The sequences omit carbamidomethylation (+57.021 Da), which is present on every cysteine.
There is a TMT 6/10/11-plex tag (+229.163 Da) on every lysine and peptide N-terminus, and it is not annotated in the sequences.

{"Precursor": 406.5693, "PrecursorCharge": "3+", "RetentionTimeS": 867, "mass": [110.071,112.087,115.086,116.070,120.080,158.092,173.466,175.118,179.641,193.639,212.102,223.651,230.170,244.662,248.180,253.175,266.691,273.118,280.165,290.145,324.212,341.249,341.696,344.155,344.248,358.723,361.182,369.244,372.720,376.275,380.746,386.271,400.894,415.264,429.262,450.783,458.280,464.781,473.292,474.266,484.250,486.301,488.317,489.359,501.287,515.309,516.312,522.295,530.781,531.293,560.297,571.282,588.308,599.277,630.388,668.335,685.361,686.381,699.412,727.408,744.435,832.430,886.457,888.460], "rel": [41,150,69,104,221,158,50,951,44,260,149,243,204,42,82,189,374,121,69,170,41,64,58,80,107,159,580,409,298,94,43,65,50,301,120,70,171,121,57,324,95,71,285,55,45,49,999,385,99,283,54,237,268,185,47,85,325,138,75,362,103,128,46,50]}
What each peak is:
* 175.118 = y1
* 290.145 = y2
* 361.182 = y3
* 474.266 = y4
* 588.308 = y5
* 685.361 = y6
* 832.430 = y7
* 386.271 = b1
* 193.639 = b1++
* 630.388 = b3
* 744.435 = b4
* 372.720 = b4++
* 429.262 = b5++
* 464.781 = b6++
* 522.295 = b7++
* 158.092 = y1-NH3
* 273.118 = y2-NH3
* 344.155 = y3-NH3
* 571.282 = y5-NH3
* 668.335 = y6-NH3
* 516.312 = b2-NH3
* 727.408 = b4-NH3
* 400.894 = precursor-NH3+++
* 212.102 = internal PN
* 112.087 = immonium R-NH3
* 120.080 = immonium F
* 230.170 = cleaved tag
Proposed sequence: RFPNIADR, probability 99%
Modified residues: only the fixed ones | Molecular formula: C51[13C]4H89N16[15N]O14 | Theoretical neutral mass: 1216.6879 Da | Intensity explained: 61% | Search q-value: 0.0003 | Protein's organism: Chaetomium thermophilum | Residues whose order the peaks leave open: none

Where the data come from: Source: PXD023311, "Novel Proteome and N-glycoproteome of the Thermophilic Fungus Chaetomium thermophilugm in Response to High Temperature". The sample was taken from Thermochaetoides thermophila. The sample: strain: CGMCC 3.17990; material: mycelium; medium: CCM medium; time: 3 days growth; temperature: 30, 50 and 55 °C mixed in one TMT set; fraction: 6. The protein sample was treated with trypsin for digestion. Acquired on Q Exactive Plus with HCD.